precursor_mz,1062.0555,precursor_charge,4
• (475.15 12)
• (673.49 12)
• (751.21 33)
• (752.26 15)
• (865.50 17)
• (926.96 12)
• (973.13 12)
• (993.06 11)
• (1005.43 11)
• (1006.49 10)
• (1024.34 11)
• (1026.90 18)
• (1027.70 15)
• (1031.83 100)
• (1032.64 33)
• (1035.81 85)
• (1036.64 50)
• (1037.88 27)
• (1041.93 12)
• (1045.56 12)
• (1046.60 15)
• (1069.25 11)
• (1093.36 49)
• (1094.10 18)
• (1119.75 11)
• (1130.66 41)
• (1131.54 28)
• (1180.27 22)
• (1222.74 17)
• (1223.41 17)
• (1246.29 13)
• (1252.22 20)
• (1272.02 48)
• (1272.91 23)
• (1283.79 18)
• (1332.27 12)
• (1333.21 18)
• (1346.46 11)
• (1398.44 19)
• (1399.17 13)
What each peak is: none made
Sequences that fit: no confident match

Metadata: The protein sample was treated with trypsin for digestion. Method used for fragmentation: CID. MS2 resolution: low (0.5 m/z tolerance).